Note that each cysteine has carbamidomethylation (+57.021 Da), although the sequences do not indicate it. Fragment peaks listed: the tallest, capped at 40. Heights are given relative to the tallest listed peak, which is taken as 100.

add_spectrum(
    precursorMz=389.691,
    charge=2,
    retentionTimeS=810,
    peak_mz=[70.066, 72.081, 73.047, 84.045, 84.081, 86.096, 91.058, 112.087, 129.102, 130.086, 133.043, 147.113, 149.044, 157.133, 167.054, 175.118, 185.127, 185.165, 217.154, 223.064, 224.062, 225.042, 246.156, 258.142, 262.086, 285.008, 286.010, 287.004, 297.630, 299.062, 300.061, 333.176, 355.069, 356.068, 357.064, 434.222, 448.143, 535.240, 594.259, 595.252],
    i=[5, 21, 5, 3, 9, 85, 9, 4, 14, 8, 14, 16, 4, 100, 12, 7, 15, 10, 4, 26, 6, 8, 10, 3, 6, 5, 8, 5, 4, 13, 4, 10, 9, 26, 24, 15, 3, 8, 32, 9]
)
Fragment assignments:
E-H2O immonium: 84.045
K-NH3 immonium: 84.081
L/I immonium: 86.096
y(1)-H2O: 129.102
y(1)-NH3: 130.086
C(cam) immonium: 133.043
y(1): 147.113
a(2): 157.133
b(2): 185.127
y(2)-H2O: 258.142
internal CT: 262.086
y(5)++: 297.630
y(3): 333.176
y(4): 434.222
y(5): 594.259
Suggested sequence: ALCTGEK
Assignment confidence: 0.98
Elemental formula: C31H55N9O12S; Share of listed intensity explained: 58%; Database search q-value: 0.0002; Observed mass: 777.367 Da

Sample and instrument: Sample organism: Saccharomyces cerevisiae. Conditions of this sample: strain: S288c (ATCC 204508); material: tryptic digest of whole cells with spiked-in protein digests; spike-in mixture: sample 1. The digesting enzyme was trypsin. MS instrument: Q Exactive | fragmentation: HCD.